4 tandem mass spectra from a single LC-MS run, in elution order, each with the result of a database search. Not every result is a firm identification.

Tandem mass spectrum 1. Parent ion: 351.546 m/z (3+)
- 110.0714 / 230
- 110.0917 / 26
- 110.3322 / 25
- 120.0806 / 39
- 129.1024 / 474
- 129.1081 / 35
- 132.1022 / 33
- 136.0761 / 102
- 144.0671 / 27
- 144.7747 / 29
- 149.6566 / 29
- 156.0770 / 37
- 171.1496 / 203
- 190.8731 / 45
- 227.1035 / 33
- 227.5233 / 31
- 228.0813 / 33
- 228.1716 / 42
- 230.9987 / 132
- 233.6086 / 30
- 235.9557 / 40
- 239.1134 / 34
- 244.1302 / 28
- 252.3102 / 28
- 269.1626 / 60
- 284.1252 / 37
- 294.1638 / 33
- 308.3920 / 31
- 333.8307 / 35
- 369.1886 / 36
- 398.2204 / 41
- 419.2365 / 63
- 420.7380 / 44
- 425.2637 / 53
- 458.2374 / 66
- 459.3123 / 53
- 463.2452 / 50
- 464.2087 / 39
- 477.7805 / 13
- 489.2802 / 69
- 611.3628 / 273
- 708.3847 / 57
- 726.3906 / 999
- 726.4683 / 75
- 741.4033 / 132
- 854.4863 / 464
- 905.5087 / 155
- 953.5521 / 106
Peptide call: VVKDSVRHL
Match confidence: 99%
Alternative assignments: -
Mods: none
Order not shown by the fragments: S5-V6
Marked peaks:
- 110.0714 / 230 = Imm-H
- 110.0917 / 26 = unassigned
- 110.3322 / 25 = unassigned
- 120.0806 / 39 = unassigned
- 129.1024 / 474 = unassigned
- 129.1081 / 35 = unassigned
- 132.1022 / 33 = y1
- 136.0761 / 102 = unassigned
- 144.0671 / 27 = unassigned
- 144.7747 / 29 = unassigned
- 149.6566 / 29 = unassigned
- 156.0770 / 37 = unassigned
- 171.1496 / 203 = a2
- 190.8731 / 45 = unassigned
- 227.1035 / 33 = unassigned
- 227.5233 / 31 = unassigned
- 228.0813 / 33 = unassigned
- 228.1716 / 42 = internal VK
- 230.9987 / 132 = unassigned
- 233.6086 / 30 = unassigned
- 235.9557 / 40 = unassigned
- 239.1134 / 34 = unassigned
- 244.1302 / 28 = internal KD
- 252.3102 / 28 = unassigned
- 269.1626 / 60 = y2
- 284.1252 / 37 = unassigned
- 294.1638 / 33 = unassigned
- 308.3920 / 31 = unassigned
- 333.8307 / 35 = unassigned
- 369.1886 / 36 = unassigned
- 398.2204 / 41 = unassigned
- 419.2365 / 63 = y7-17(2+)
- 420.7380 / 44 = unassigned
- 425.2637 / 53 = y3
- 458.2374 / 66 = internal DSVR
- 459.3123 / 53 = unassigned
- 463.2452 / 50 = unassigned
- 464.2087 / 39 = unassigned
- 477.7805 / 13 = unassigned
- 489.2802 / 69 = unassigned
- 611.3628 / 273 = y5
- 708.3847 / 57 = y6-18
- 726.3906 / 999 = y6
- 726.4683 / 75 = unassigned
- 741.4033 / 132 = unassigned
- 854.4863 / 464 = y7
- 905.5087 / 155 = unassigned
- 953.5521 / 106 = y8

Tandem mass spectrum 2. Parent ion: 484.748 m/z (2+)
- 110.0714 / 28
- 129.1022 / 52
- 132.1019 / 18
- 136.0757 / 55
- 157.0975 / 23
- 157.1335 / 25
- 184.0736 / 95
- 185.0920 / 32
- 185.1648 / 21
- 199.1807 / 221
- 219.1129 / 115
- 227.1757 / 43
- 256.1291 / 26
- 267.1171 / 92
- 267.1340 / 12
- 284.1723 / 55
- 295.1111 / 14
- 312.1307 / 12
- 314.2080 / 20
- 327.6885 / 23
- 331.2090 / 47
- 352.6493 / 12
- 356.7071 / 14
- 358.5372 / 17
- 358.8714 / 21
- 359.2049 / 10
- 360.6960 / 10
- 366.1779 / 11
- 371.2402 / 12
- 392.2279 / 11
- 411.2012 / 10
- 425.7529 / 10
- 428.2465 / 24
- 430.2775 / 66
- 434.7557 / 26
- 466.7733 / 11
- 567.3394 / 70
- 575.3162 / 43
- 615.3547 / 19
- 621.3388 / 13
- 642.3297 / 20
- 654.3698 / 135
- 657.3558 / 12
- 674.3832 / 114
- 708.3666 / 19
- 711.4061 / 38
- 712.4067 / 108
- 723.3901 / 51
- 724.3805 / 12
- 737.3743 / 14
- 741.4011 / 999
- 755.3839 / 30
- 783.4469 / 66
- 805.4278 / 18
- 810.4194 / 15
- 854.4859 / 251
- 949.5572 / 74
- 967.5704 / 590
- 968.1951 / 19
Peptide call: YMVGKANSV
Match confidence: 60%
Alternative assignments: -
Marked peaks:
- 110.0714 / 28 = unassigned
- 129.1022 / 52 = unassigned
- 132.1019 / 18 = unassigned
- 136.0757 / 55 = Imm-Y
- 157.0975 / 23 = unassigned
- 157.1335 / 25 = unassigned
- 184.0736 / 95 = unassigned
- 185.0920 / 32 = unassigned
- 185.1648 / 21 = unassigned
- 199.1807 / 221 = unassigned
- 219.1129 / 115 = unassigned
- 227.1757 / 43 = unassigned
- 256.1291 / 26 = unassigned
- 267.1171 / 92 = a2
- 267.1340 / 12 = unassigned
- 284.1723 / 55 = unassigned
- 295.1111 / 14 = b2
- 312.1307 / 12 = unassigned
- 314.2080 / 20 = unassigned
- 327.6885 / 23 = unassigned
- 331.2090 / 47 = unassigned
- 352.6493 / 12 = unassigned
- 356.7071 / 14 = unassigned
- 358.5372 / 17 = unassigned
- 358.8714 / 21 = unassigned
- 359.2049 / 10 = unassigned
- 360.6960 / 10 = unassigned
- 366.1779 / 11 = a3
- 371.2402 / 12 = unassigned
- 392.2279 / 11 = unassigned
- 411.2012 / 10 = unassigned
- 425.7529 / 10 = unassigned
- 428.2465 / 24 = unassigned
- 430.2775 / 66 = unassigned
- 434.7557 / 26 = unassigned
- 466.7733 / 11 = unassigned
- 567.3394 / 70 = unassigned
- 575.3162 / 43 = y6
- 615.3547 / 19 = unassigned
- 621.3388 / 13 = unassigned
- 642.3297 / 20 = unassigned
- 654.3698 / 135 = unassigned
- 657.3558 / 12 = y7-17
- 674.3832 / 114 = y7
- 708.3666 / 19 = unassigned
- 711.4061 / 38 = unassigned
- 712.4067 / 108 = unassigned
- 723.3901 / 51 = unassigned
- 724.3805 / 12 = unassigned
- 737.3743 / 14 = unassigned
- 741.4011 / 999 = unassigned
- 755.3839 / 30 = unassigned
- 783.4469 / 66 = unassigned
- 805.4278 / 18 = y8
- 810.4194 / 15 = unassigned
- 854.4859 / 251 = unassigned
- 949.5572 / 74 = unassigned
- 967.5704 / 590 = unassigned
- 968.1951 / 19 = unassigned

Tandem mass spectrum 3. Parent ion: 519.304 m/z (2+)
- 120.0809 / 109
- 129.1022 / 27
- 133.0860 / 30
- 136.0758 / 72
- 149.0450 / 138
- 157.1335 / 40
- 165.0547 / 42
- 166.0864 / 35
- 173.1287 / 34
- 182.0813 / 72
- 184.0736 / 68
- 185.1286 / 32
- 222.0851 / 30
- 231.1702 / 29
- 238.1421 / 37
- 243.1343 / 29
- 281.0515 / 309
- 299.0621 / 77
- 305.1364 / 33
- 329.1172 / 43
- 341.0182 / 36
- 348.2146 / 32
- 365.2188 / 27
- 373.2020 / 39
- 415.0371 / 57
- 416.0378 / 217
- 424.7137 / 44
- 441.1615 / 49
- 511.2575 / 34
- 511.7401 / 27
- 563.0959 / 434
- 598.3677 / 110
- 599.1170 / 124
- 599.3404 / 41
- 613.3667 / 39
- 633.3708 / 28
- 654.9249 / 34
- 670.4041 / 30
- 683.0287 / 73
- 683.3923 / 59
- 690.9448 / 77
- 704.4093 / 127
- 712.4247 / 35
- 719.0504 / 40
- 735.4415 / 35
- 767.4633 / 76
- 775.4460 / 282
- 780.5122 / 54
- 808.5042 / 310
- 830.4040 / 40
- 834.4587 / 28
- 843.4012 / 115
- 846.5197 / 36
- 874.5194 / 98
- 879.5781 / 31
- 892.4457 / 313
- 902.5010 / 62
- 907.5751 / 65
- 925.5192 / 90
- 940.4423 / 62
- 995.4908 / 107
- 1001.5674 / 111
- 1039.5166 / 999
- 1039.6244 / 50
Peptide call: VPEVRLPEV
Match confidence: 25%
Alternative assignments: -
Marked peaks:
- 120.0809 / 109 = unassigned
- 129.1022 / 27 = unassigned
- 133.0860 / 30 = unassigned
- 136.0758 / 72 = unassigned
- 149.0450 / 138 = unassigned
- 157.1335 / 40 = unassigned
- 165.0547 / 42 = unassigned
- 166.0864 / 35 = unassigned
- 173.1287 / 34 = unassigned
- 182.0813 / 72 = unassigned
- 184.0736 / 68 = unassigned
- 185.1286 / 32 = unassigned
- 222.0851 / 30 = unassigned
- 231.1702 / 29 = unassigned
- 238.1421 / 37 = unassigned
- 243.1343 / 29 = unassigned
- 281.0515 / 309 = unassigned
- 299.0621 / 77 = unassigned
- 305.1364 / 33 = unassigned
- 329.1172 / 43 = unassigned
- 341.0182 / 36 = unassigned
- 348.2146 / 32 = y6-17(2+)
- 365.2188 / 27 = unassigned
- 373.2020 / 39 = unassigned
- 415.0371 / 57 = unassigned
- 416.0378 / 217 = unassigned
- 424.7137 / 44 = unassigned
- 441.1615 / 49 = unassigned
- 511.2575 / 34 = unassigned
- 511.7401 / 27 = unassigned
- 563.0959 / 434 = unassigned
- 598.3677 / 110 = unassigned
- 599.1170 / 124 = unassigned
- 599.3404 / 41 = unassigned
- 613.3667 / 39 = y5
- 633.3708 / 28 = unassigned
- 654.9249 / 34 = unassigned
- 670.4041 / 30 = unassigned
- 683.0287 / 73 = unassigned
- 683.3923 / 59 = unassigned
- 690.9448 / 77 = unassigned
- 704.4093 / 127 = unassigned
- 712.4247 / 35 = y6
- 719.0504 / 40 = unassigned
- 735.4415 / 35 = unassigned
- 767.4633 / 76 = unassigned
- 775.4460 / 282 = unassigned
- 780.5122 / 54 = unassigned
- 808.5042 / 310 = unassigned
- 830.4040 / 40 = unassigned
- 834.4587 / 28 = unassigned
- 843.4012 / 115 = unassigned
- 846.5197 / 36 = unassigned
- 874.5194 / 98 = unassigned
- 879.5781 / 31 = unassigned
- 892.4457 / 313 = unassigned
- 902.5010 / 62 = b8-18
- 907.5751 / 65 = unassigned
- 925.5192 / 90 = unassigned
- 940.4423 / 62 = unassigned
- 995.4908 / 107 = unassigned
- 1001.5674 / 111 = unassigned
- 1039.5166 / 999 = unassigned
- 1039.6244 / 50 = unassigned

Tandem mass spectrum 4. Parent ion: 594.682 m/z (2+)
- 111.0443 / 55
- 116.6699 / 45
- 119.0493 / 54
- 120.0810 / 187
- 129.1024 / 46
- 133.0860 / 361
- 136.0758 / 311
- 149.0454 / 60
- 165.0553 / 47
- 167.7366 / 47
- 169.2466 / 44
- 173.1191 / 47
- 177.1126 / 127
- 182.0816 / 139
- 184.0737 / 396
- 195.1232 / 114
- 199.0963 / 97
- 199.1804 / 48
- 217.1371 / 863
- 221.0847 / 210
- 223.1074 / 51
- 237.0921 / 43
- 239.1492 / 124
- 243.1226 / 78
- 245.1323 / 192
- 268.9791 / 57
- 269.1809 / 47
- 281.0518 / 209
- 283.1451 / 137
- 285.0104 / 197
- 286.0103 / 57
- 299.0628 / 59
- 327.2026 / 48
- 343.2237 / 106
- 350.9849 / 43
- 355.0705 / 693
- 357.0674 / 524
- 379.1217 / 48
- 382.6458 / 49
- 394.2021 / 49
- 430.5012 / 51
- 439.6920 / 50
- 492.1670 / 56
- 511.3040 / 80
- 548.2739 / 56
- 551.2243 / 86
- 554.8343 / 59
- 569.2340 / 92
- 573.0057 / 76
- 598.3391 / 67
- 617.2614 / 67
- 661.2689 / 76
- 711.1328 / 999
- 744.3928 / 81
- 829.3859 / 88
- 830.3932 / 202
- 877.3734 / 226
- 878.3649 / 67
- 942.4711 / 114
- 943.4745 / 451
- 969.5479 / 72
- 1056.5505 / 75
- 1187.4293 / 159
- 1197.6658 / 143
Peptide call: no reliable match

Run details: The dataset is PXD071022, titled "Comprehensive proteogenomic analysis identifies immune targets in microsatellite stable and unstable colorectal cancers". The biological material was derived from Homo sapiens. Sample conditions: material: primary tumor tissue (colon); clinical group: colorectal adenocarcinoma; extract: HLA class I peptides (W6/32 immunoprecipitation). These are peptides measured without any protease digest. Instrument: Orbitrap Ascend.